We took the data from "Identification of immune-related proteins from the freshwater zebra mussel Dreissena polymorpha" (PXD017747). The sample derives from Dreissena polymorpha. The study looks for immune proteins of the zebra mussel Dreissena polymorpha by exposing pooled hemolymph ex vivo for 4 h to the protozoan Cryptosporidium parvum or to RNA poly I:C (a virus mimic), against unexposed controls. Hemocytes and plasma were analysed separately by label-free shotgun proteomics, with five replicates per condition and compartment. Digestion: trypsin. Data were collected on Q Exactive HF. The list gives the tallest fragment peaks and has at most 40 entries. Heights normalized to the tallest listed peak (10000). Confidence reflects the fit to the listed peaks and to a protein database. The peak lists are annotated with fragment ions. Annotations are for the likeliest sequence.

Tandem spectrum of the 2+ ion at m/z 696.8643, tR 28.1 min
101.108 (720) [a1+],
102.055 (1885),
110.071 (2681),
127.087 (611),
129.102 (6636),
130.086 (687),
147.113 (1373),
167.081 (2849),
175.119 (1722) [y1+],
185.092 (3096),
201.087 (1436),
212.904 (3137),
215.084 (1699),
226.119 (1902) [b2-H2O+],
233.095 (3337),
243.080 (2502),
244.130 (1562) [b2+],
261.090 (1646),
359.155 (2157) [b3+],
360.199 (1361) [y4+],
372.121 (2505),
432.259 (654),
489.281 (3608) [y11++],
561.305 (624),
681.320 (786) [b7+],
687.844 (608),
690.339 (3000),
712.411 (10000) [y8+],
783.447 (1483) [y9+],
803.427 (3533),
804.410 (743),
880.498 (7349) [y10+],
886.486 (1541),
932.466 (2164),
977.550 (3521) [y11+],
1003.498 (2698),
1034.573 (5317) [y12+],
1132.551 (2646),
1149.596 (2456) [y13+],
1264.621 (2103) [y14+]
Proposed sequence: KDDGPPAPGVVGAGR, 0.99
PTMs: none | Formula: C59H97N19O20 | Calculated monoisotopic mass: 1391.7157 Da | Precursor mass error: -1.2 ppm | Matched intensity: 46% | Bond coverage: 9 of 14 | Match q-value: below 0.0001 | Protein's organism: Dreissena polymorpha | Precursor neutral mass: 1391.714 Da | Stretches of unproven order: P8-V11, G12-G14
Looks chimeric with: EMEAELEEERK (2+, m/z 696.82): 147.113 [y1+], 261.090 [b2+], 432.259 [y3+], 690.339 [y5+], 803.427 [y6+], 932.466 [y7+], 1003.498 [y8+], 1132.551 [y9+]